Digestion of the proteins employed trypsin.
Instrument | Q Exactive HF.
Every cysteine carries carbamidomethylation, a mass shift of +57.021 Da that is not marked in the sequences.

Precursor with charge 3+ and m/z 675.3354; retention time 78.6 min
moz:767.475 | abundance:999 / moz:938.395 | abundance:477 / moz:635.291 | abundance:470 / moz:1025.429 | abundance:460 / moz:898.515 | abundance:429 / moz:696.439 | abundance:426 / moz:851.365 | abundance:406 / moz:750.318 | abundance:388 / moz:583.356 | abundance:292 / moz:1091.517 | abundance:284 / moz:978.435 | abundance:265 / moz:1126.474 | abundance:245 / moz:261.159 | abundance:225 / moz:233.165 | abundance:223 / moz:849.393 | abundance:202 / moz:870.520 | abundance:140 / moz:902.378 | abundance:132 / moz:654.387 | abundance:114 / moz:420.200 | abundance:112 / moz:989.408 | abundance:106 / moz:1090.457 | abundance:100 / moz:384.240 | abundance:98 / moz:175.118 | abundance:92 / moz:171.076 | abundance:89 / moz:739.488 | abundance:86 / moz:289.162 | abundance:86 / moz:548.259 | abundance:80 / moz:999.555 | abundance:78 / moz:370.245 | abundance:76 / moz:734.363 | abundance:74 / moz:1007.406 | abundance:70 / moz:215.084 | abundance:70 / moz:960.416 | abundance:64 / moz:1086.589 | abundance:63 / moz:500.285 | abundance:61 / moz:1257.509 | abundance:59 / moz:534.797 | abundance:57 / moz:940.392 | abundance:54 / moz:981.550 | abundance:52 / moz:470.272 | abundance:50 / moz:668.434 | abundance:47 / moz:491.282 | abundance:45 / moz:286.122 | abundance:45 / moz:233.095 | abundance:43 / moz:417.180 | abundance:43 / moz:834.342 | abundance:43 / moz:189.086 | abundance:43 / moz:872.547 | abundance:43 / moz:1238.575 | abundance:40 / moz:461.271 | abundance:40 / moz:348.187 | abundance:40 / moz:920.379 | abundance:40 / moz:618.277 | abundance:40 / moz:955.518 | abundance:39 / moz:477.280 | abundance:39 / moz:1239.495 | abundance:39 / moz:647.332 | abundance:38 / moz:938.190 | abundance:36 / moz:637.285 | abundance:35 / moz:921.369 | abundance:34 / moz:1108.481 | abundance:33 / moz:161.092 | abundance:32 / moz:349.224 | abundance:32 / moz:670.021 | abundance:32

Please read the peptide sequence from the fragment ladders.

In neutral form, the 3+ precursor at m/z 675.3354 has a mass of 2022.984 Da.

Starting from water plus a proton (19.018), the y series reads from the C-terminus:
y1 175.118: +156.100 = R
y2 289.162: +114.044 = N
y3 420.200: +131.038 = M
y4 548.259: +128.059 = Q
y5 635.291: +87.032 = S
y6 750.318: +115.027 = D
y7 851.365: +101.047 = T
y8 938.395: +87.030 = S
y9 1025.429: +87.034 = S
y10 1126.474: +101.045 = T
y11 1257.509: +131.035 = M
Last y ion to MH+: 766.48 = a stretch that the mass alone does not identify

b series, N-terminal end first, starting from the mass of a proton (1.007):
b? 470.272: +469.265 = a stretch that the mass alone does not identify
b? 583.356: +113.084 = L/I
b? 696.439: +113.083 = L/I
b? 767.475: +71.036 = A
b? 898.515: +131.040 = M
b? 999.555: +101.040 = T
b? 1086.589: +87.034 = S

Putting the steps together: [469.265 Da]LLAMTSSTDSQMNR. This is not a full sequence. I and L are not distinguished.

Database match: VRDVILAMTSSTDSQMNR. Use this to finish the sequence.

VRDV accounts for the 469.265 gap (calc. 469.265).
Calculated mass 2022.983 Da; observed 2022.984 Da.

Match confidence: 0.99
Ions assigned:
767.475 b7
938.395 y8
635.291 y5
1025.429 y9
898.515 b8
696.439 b6
851.365 y7
750.318 y6
583.356 b5
1126.474 y10
870.520 a8
420.200 y3
384.240 b7^2
175.118 y1
171.076 internal-TS-H2O
289.162 y2
548.259 y4
999.555 b9
215.084 internal-MT-H2O
1086.589 b10
500.285 b9^2
1257.509 y11
534.797 b10-H2O^2
981.550 b9-H2O
470.272 b4
491.282 b9-H2O^2
233.095 internal-MT
417.180 y7-H2O^2
834.342 y7-NH3
189.086 internal-TS
920.379 y8-H2O
1239.495 y11-H2O
921.369 y8-NH3
161.092 internal-TS-CO